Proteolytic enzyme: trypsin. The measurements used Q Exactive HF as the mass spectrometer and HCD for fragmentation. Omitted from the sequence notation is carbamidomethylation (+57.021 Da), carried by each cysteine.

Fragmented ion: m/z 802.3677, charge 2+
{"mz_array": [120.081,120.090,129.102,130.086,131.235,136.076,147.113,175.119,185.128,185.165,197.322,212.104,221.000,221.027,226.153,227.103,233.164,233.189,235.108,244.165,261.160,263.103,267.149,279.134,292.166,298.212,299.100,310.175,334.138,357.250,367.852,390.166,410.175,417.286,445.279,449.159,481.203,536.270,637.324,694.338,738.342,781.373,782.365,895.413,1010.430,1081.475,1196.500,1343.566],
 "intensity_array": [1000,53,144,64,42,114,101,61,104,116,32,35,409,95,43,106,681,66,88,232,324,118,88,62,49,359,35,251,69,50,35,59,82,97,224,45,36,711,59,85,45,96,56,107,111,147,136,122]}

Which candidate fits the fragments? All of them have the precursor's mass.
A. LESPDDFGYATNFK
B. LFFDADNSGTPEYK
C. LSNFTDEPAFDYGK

Which one? B, LFFDADNSGTPEYK.

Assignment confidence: 99%
Peak identities:
- immonium F, 120.081
- y1-H2O+, 129.102
- y1-NH3+, 130.086
- immonium Y, 136.076
- y1+, 147.113
- int(PE), 227.103
- a2+, 233.164
- int(FD-CO), 235.108
- b2+, 261.160
- int(FD), 263.103
- y2-H2O+, 292.166
- y2+, 310.175
- int(FDA), 334.138
- int(PEY), 390.166
- y4+, 536.270
- y5+, 637.324
- y6+, 694.338
- y7+, 781.373
- y8+, 895.413
- y9+, 1010.430
- y10+, 1081.475
- y11+, 1196.500
- y12+, 1343.566